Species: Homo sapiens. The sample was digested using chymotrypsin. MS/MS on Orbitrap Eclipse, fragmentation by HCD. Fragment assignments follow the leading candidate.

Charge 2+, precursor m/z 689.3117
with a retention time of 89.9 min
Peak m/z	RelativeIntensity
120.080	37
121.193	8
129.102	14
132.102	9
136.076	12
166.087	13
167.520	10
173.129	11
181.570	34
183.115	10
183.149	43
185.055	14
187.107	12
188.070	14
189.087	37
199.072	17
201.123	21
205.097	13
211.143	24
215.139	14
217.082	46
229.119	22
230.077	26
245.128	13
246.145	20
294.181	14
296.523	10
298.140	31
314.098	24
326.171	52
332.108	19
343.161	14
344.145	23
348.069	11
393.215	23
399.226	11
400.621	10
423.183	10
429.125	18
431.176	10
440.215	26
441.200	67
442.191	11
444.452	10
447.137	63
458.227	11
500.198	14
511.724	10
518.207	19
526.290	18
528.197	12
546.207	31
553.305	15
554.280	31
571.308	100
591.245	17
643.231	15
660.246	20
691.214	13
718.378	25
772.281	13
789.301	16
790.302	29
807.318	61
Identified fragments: 132.10: y1, 246.15: y2, 571.31: y5, 718.38: y6, 217.08: b2, 332.11: b3, 447.14: b4, 546.21: b5, 660.25: b6, 807.32: b7, 229.12: y2-NH3, 343.16: y3-H2O, 344.15: y3-NH3, 554.28: y5-NH3, 199.07: b2-H2O, 314.10: b3-H2O, 429.13: b4-H2O, 528.20: b5-H2O, 789.30: b7-H2O, 189.09: a2, 518.21: a5, 183.15: internal PI-CO, 211.14: internal PI, 230.08: internal DN, 245.13: internal FP, 326.17: internal PID, 431.18: internal TDDV, 440.22: internal PIDN, 120.08: imm F
Call: DTDDVNFPIDNL
Assignment confidence: 0.99
Modified residues: none
Chemical formula: C59H88N14O24
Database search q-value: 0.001
Source protein: Sodium/potassium-transporting ATPase subunit alpha-1 (ATP1A1, P05023)
Species: Homo sapiens
Neutral mass: 1376.609 Da
Residues whose order the peaks leave open: D1-T2, P8-D10